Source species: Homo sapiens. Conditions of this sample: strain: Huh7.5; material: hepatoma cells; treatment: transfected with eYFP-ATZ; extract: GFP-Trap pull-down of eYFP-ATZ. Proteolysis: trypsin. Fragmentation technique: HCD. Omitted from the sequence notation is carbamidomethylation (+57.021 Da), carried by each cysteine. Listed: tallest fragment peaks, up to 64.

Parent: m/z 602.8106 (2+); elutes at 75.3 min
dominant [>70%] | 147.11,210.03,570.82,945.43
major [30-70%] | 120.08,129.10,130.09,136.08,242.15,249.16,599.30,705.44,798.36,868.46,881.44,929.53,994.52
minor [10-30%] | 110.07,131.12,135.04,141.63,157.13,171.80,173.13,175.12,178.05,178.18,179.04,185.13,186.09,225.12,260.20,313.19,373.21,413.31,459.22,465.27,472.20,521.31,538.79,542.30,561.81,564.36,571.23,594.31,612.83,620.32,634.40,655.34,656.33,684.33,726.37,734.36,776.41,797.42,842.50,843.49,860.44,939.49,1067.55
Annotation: 147.11 [y1], 260.20 [y2], 521.31 [y4], 634.40 [y5], 705.44 [y6], 842.50 [y7], 929.53 [y8], 465.27 [y8++], 538.79 [y9++], 798.36 [b8], 945.43 [b9], 129.10 [y1-H2O], 130.09 [y1-NH3], 620.32 [b7-CH4SO], 734.36 [b8-CH4SO], 881.44 [b9-CH4SO], 994.52 [b10-CH4SO], 570.82 [prec-CH4SO++], 594.31 [prec-NH3++], 110.07 [imm(H)], 120.08 [imm(F)]
Candidates: {"GAM[+15.9949]SHALNFIK": 0.99}
Theoretical neutral mass: 1203.6070 Da
Error: -0.3 ppm
Bond coverage: 9 of 10
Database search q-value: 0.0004
Protein: Villin-1 (VIL1, P09327)
Residues: 310-320
Measured neutral mass: 1203.607 Da